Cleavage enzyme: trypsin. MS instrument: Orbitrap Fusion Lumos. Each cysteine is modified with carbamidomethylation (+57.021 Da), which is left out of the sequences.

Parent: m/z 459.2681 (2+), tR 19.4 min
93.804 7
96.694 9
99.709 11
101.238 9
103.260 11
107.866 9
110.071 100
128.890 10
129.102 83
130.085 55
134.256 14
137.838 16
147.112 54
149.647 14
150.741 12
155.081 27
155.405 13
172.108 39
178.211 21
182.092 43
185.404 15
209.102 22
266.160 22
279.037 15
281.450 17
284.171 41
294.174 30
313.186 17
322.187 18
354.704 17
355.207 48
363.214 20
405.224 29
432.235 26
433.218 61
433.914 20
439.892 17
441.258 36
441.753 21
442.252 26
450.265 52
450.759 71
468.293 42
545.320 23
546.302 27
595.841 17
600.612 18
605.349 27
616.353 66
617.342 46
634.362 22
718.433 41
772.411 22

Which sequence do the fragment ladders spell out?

The precursor sits at m/z 459.2681 with charge 2+, so the neutral mass is 916.522 Da.

y ions in order from the C-terminus, measured from water plus a proton (19.018):
y1 147.112: +128.094 = K
y2 284.171: +137.059 = H
y3 355.207: +71.036 = A
y4 468.293: +113.086 = L/I
y5 605.349: +137.056 = H
y6 718.433: +113.084 = L/I
From: last y ion; to: whole peptide (MH+); difference: 199.10 = possibly A + Q (order not shown)

b fragments, read from the N-terminus, starting with one proton (1.007):
b(n) 313.186: +312.179 = unidentified residues
b(n) 634.362: +321.176 = unidentified residues
Difference between MH+ less water and the last b ion: 265.16 = possibly H + K (order not shown)

Result: [199.10]LHLAHK, incomplete where a mass is shown. Any L could be I.

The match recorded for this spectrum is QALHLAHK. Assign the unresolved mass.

199.10 = QA (calculated 199.096)
Calculated mass 916.524 Da; observed 916.522 Da.

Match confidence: 0.99
Peaks accounted for:
- 110.07: imm. H
- 129.10: y1-H2O
- 130.09: y1-NH3
- 147.11: y1
- 172.11: a2
- 182.09: b2-H2O
- 209.10: internal AH
- 266.16: y2-H2O
- 284.17: y2
- 313.19: b3
- 322.19: internal ALH
- 355.21: y3
- 432.24: b4-H2O
- 433.22: b4-NH3
- 450.27: precursor-H2O++
- 450.76: precursor-NH3++
- 468.29: y4
- 545.32: b5-H2O
- 546.30: b5-NH3
- 605.35: y5
- 616.35: b6-H2O
- 617.34: b6-NH3
- 634.36: b6
- 718.43: y6